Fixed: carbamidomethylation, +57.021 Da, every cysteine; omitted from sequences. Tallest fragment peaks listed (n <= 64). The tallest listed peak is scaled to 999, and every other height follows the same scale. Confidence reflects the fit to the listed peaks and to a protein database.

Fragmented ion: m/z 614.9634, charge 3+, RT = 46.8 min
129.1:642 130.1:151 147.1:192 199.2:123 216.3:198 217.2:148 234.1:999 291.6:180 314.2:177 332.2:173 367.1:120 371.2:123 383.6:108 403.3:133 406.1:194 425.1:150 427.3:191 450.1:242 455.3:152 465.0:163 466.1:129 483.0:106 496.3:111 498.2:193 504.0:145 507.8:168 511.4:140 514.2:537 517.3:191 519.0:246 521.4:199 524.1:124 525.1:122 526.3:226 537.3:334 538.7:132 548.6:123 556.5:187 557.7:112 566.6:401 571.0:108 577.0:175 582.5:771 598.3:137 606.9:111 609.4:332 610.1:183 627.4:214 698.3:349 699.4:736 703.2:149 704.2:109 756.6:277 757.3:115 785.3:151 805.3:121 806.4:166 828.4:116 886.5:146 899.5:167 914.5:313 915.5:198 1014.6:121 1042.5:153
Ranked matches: {"RQVAATASEKS[Phospho]DIGDSK": "98%"}
Error: +8.9 ppm; Explained intensity: 41%; Protein: Ino eighty subunit 2 (IES2, P40154); Residues: 97-113; Taxon: Saccharomyces cerevisiae; Precursor neutral mass: 1841.868 Da; Residues whose order the peaks leave open: R1-A4, S8-E9, S11-D15
Labelled peaks: 129.1 is a1 or y1-H2O, 147.1 is y1, 234.1 is y2, 314.2 is b6++, 455.3 is b4, 526.3 is b5, 537.3 is b15+++, 556.5 is b11-H3PO4++, 566.6 is b16+++, 582.5 is p-H3PO4+++, 627.4 is b6, 698.3 is b7, 756.6 is b15-H3PO4++, 805.3 is b15++, 914.5 is b9, 915.5 is b9 isotope, 1042.5 is b10

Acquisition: organism=Saccharomyces cerevisiae. Digestion of the proteins employed trypsin. What were the spectra measured on? Orbitrap Fusion Lumos. MS2 resolution: low (0.5 m/z tolerance).